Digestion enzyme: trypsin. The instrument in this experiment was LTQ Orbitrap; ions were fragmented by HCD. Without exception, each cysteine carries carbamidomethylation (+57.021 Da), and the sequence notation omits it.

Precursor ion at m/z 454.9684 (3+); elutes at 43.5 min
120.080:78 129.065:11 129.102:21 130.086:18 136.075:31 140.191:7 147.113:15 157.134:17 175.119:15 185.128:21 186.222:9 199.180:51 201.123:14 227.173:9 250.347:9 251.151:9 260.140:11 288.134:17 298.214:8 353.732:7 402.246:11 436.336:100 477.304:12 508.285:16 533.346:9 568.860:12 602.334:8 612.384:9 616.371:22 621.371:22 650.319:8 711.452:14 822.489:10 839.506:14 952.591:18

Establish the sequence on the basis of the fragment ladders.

The precursor sits at m/z 454.9684 with charge 3+, so the neutral mass is 1361.883 Da.

From the C-terminus, the y series, with water plus one proton (19.018) as its origin:
y1 147.113: +128.095 = K
y 612.384: +465.271 = an unassigned stretch
y 711.452: +99.068 = V
y 839.506: +128.054 = Q
y 952.591: +113.085 = L/I
MH+ minus the last y ion: 410.30 = an unassigned stretch

Reading the b ions from the N-terminus, with a proton (1.007) as the start:
b2 227.173: +226.166 = maybe L/I + L/I
b3 298.214: +71.041 = A

Joining the ladders at b 298.214 and y 952.591: 113.09 = L/I

These steps get as far as [226.166]ALLQV[465.271]K, leaving the gaps open. Leu and Ile weigh the same, so both are written L.

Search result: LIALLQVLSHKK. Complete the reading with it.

226.166 Da is LI, whose residues add up to 226.168.
465.271 Da is LSHK, whose residues add up to 465.270.
Peptide mass: 1361.876 Da (calculated).

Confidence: confident, 99%
Ion assignments: 199.18 a2, 129.10 y1-H2O, 130.09 y1-NH3, 952.59 y8, 147.11 y1, 711.45 y6, 839.51 y7, 568.86 y10^2, 822.49 y7-NH3, 612.38 y5, 227.17 b2, 533.35 y9^2, 298.21 b3